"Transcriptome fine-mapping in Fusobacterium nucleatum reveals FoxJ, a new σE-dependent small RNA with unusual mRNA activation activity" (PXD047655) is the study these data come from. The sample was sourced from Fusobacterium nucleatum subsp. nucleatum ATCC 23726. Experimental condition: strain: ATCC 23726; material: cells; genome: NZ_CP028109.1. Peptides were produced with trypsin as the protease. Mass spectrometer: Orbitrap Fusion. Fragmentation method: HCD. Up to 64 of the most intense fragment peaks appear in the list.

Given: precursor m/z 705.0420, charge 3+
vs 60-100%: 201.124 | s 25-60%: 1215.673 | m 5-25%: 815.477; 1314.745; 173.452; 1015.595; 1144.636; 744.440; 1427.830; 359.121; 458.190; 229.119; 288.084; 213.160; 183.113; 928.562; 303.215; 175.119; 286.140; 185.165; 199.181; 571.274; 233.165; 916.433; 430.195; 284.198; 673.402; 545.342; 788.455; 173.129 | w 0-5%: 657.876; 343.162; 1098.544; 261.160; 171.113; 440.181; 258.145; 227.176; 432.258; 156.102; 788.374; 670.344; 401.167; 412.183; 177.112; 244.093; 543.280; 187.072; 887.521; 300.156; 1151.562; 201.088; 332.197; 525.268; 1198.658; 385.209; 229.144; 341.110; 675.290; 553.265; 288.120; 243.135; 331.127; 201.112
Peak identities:
201.124  a2+
1215.673  y11+
815.477  y7+
1314.745  y12+
1015.595  y9+
1144.636  y10+
744.440  y6+
1427.830  y13+
359.121  internal N(+0.98)GDA
229.119  b2+
288.084  internal N(+0.98)GD
213.160  internal VL
928.562  y8+
303.215  y2+
175.119  y1+
286.140  internal LN(+0.98)G
185.165  internal VL-CO
284.198  internal AVL
673.402  y5+
545.342  y4+
657.876  y12++
343.162  internal GDAV
1098.544  b11+
171.113  internal AV
258.145  internal EK
432.258  y3+
401.167  b4+
244.093  internal GDA
187.072  internal DA
300.156  internal VAE
201.088  internal AE
1198.658  y11-NH3+
288.120  internal AES
243.135  internal IE
Possible sequences: {"DLN(+0.98)GDAVLVAESIAAQIEKR": 0.70}